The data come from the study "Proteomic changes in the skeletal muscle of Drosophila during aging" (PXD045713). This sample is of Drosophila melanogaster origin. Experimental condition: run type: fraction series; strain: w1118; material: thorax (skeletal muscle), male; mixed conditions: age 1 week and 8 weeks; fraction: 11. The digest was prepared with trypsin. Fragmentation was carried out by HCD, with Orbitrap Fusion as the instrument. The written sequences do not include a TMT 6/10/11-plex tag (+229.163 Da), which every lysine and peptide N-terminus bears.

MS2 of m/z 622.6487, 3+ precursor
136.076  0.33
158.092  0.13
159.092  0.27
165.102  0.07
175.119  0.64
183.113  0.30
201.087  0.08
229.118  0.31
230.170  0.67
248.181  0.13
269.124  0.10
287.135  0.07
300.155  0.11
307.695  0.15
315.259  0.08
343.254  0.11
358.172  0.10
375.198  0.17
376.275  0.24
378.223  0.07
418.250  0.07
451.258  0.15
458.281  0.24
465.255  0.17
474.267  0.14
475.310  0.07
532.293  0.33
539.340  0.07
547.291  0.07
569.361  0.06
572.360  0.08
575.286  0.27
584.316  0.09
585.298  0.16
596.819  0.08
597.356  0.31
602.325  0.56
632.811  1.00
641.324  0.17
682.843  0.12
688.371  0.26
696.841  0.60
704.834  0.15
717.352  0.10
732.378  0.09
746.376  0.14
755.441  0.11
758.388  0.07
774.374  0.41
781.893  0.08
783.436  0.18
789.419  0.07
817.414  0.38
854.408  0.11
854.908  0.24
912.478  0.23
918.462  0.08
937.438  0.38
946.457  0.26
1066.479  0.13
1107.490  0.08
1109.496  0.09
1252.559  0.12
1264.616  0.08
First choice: IDRWEYGDQVAER - 99%
Formula: C79[13C]4H125N22[15N]O26 | Calculated mass: 1864.9271 Da | Mass error: -1.5 ppm | Backbone bonds with an ion: 12 of 12 | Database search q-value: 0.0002 | Source protein: Death-associated inhibitor of apoptosis 2 (Diap2, Q24307) | Residues: 53-65 | Protein's organism: Drosophila melanogaster | Precursor neutral mass: 1864.924 Da | Order not fixed by the main ion series: none
Peak annotations:
  136.076 imm Y
  158.092 y1-17
  159.092 imm W
  175.119 y1
  201.087 int. AE
  230.170 cleaved tag
  287.135 y2-17
  300.155 int. VAE
  307.695 b3(2+)
  315.259 a1
  343.254 b1
  358.172 y3-17
  375.198 y3
  458.281 b2
  465.255 b5(2+)
  474.267 y4
  584.316 y5-18
  585.298 y5-17
  597.356 b3-17
  602.325 y5
  632.811 b8(2+)
  696.841 b9(2+)
  704.834 y11(2+)
  717.352 y6
  746.376 b10(2+)
  774.374 y7
  781.893 b11(2+)
  783.436 b4-17
  912.478 b5-17
  937.438 y8
  1066.479 y9
  1252.559 y10
  1264.616 b8